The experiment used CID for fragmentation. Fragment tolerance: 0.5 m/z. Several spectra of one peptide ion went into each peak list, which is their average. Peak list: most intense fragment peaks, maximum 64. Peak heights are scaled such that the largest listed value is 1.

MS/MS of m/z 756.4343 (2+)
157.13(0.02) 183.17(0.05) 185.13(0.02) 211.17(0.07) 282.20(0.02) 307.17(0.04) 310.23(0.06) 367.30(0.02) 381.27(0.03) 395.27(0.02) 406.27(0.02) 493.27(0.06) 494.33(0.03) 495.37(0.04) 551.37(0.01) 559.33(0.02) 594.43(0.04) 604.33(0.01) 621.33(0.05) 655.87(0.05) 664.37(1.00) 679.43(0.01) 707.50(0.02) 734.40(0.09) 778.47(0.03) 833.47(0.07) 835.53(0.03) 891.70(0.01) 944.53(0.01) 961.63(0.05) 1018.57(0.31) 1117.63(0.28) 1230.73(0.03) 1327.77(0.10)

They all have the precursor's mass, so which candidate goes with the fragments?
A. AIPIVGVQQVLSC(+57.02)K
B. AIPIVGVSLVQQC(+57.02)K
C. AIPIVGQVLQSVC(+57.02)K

C, which is AIPIVGQVLQSVC(+57.02)K. How many b and y ions match? 15 for A, 13 for B and 21 for C.

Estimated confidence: very high
Interpreted peaks: y2 at 307.17 | y3 at 406.27 | y4 at 493.27 | y5 at 621.33 | y6 at 734.40 | y7 at 833.47 | y8 at 961.63 | y9 at 1018.57 | y10 at 1117.63 | y11 at 1230.73 | y12 at 1327.77 | y12^2+ at 664.37 | b2 at 185.13 | b3 at 282.20 | b4 at 395.27 | b5 at 494.33 | b6 at 551.37 | b7 at 679.43 | b8 at 778.47 | y5-NH3 at 604.33 | y8-NH3 at 944.53 | a2 at 157.13 | a4 at 367.30